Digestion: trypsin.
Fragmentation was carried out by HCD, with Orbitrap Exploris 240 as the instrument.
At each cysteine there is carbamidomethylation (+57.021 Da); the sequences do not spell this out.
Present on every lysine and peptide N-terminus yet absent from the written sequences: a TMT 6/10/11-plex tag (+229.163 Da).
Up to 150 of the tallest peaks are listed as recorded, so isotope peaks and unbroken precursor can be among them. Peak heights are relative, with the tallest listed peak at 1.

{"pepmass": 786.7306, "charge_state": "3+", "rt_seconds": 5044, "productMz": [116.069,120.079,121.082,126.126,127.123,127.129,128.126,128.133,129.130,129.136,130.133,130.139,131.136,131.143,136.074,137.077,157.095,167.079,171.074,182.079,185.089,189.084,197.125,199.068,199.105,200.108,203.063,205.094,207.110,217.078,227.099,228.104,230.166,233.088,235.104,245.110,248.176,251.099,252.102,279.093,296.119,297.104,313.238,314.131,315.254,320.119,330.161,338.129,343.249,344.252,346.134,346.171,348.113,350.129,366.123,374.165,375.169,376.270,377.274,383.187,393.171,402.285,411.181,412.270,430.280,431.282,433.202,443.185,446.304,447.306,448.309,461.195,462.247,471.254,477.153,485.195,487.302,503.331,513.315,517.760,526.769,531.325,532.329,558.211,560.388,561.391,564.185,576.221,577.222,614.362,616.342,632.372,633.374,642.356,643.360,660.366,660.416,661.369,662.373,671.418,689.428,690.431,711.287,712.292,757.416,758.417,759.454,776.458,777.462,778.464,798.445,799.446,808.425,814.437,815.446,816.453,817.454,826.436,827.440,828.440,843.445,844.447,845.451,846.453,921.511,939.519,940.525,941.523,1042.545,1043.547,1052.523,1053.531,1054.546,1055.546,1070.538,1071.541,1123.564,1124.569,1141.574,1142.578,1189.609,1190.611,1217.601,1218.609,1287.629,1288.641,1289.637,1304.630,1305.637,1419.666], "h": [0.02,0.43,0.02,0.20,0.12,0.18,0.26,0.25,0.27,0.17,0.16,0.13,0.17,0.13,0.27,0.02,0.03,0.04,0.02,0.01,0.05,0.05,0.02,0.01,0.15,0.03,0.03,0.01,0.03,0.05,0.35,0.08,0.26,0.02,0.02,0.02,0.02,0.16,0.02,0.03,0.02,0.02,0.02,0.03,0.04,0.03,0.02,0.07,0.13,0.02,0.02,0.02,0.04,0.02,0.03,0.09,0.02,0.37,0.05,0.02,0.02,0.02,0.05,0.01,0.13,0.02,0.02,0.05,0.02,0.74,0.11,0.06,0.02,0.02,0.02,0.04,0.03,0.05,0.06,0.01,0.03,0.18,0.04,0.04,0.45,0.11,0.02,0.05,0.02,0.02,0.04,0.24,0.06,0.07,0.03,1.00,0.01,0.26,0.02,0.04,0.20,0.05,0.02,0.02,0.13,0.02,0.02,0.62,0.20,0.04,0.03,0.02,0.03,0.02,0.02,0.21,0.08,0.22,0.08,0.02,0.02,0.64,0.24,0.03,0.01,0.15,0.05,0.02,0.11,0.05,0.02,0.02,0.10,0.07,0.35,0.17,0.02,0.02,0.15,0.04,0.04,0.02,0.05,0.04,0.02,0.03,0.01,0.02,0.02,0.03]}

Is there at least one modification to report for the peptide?
Yes, this peptide carries deamidation on N11.

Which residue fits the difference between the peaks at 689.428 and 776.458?
The two peaks differ by 87.030; this matches serine (S), residue mass 87.032.

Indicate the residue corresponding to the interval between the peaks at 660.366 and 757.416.
That is a gap of 97.050, so it matches proline (P) (residue mass 97.053).

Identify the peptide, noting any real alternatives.
LSTEPSPEFSN[Deamidated]YSEIAK (prob. 99%)

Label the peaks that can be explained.
120.079 = imm(F) | 121.082 = imm(F) isotope | 126.126 = reporter ion | 127.123 = reporter ion | 127.129 = reporter ion | 128.126 = reporter ion | 128.133 = reporter ion | 129.130 = reporter ion | 129.136 = reporter ion | 130.133 = reporter ion | 130.139 = reporter ion | 131.136 = reporter ion | 131.143 = reporter ion | 136.074 = imm(Y) | 137.077 = imm(Y) isotope | 157.095 = internal PS-CO | 167.079 = internal PS-H2O | 171.074 = internal ST-H2O | 185.089 = internal PS | 189.084 = internal ST | 199.068 = internal SE-H2O | 199.105 = internal EP-CO | 200.108 = internal EP-CO isotope | 203.063 = internal SN[Deamidated] | 207.110 = internal FS-CO | 217.078 = internal SE | 227.099 = internal EP | 228.104 = internal EP isotope | 230.166 = whole tag | 233.088 = internal YS-H2O | 235.104 = internal FS | 251.099 = internal YS | 252.102 = internal YS isotope | 279.093 = internal N[Deamidated]Y | 296.119 = internal EPS-H2O | 314.131 = internal EPS | 315.254 = a1 | 330.161 = internal SEI | 343.249 = b1 | 344.252 = b1 isotope | 348.113 = internal SN[Deamidated]Y-H2O | 350.129 = internal FSN[Deamidated] | 366.123 = internal SN[Deamidated]Y | 374.165 = internal PEF | 375.169 = internal PEF isotope | 376.270 = y1 | 377.274 = y1 isotope | 402.285 = a2 | 411.181 = internal EPSP | 412.270 = b2-H2O | 430.280 = b2 | 431.282 = b2 isotope | 447.306 = y2 | 448.309 = y2 isotope | 461.195 = internal SPEF | 503.331 = a3 | 513.315 = b3-H2O | 531.325 = b3 | 532.329 = b3 isotope | 560.388 = y3 | 561.391 = y3 isotope | 576.221 = internal PEFSN[Deamidated] | 577.222 = internal PEFSN[Deamidated] isotope | 632.372 = a4 | 633.374 = a4 isotope | 642.356 = b4-H2O | 643.360 = b4-H2O isotope | 660.366 = b4 | 661.369 = b4 isotope | 662.373 = b4 2nd isotope | 671.418 = y4-H2O | 689.428 = y4 | 690.431 = y4 isotope | 757.416 = b5 | 758.417 = b5 isotope | 776.458 = y5 | 777.462 = y5 isotope | 778.464 = y5 2nd isotope | 816.453 = a6 | 817.454 = a6 isotope | 826.436 = b6-H2O | 827.440 = b6-H2O isotope | 828.440 = b6-H2O 2nd isotope | 844.447 = b6 | 845.451 = b6 isotope | 846.453 = b6 2nd isotope | 921.511 = y6-H2O | 939.519 = y6 | 940.525 = y6 isotope | 941.523 = y6 2nd isotope | 1042.545 = a8 | 1043.547 = a8 isotope | 1052.523 = b8-H2O | 1053.531 = b8-H2O isotope | 1054.546 = y7 | 1055.546 = y7 isotope | 1070.538 = b8 | 1071.541 = b8 isotope | 1123.564 = y8-H2O | 1124.569 = y8-H2O isotope | 1141.574 = y8 | 1142.578 = y8 isotope | 1189.609 = a9 | 1190.611 = a9 isotope | 1217.601 = b9 | 1218.609 = b9 isotope | 1288.641 = y9 | 1289.637 = y9 isotope | 1304.630 = b10 | 1305.637 = b10 isotope | 1419.666 = b11

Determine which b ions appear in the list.
b1, b2, b3, b4, b5, b6, b8, b9, b10 and b11.

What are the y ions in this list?
y1, y2, y3, y4, y5, y6, y7, y8 and y9.

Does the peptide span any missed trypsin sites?
Missed sites: 0.